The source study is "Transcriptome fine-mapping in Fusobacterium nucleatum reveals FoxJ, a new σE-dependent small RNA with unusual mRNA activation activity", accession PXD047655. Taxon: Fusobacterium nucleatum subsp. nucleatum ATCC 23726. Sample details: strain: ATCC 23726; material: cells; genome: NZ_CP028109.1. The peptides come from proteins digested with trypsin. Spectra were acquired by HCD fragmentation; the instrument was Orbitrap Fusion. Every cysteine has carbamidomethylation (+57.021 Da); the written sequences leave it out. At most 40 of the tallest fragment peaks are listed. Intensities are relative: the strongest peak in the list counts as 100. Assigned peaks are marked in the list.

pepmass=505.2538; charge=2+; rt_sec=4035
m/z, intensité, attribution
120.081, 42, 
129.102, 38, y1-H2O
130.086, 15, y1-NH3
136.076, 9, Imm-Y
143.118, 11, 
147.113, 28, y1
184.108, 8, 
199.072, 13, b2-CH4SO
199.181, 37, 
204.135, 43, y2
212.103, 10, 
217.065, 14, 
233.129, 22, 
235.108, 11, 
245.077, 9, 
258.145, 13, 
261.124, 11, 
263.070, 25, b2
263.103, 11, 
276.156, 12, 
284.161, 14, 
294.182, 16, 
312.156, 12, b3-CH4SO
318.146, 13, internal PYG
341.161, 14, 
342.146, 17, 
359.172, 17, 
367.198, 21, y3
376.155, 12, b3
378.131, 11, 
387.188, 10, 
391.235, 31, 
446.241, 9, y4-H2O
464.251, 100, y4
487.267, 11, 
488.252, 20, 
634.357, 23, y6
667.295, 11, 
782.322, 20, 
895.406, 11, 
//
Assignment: M[Oxidation]DLGLPYGK - firm, 99%
Molecular formula: C45H72N10O14S
Monoisotopic mass: 1008.4950 Da
Precursor mass error: -2.0 ppm
Bond coverage: 6 of 8
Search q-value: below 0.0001
Neutral mass: 1008.493 Da
Order not fixed by the main ion series: M1-D2, G4-L5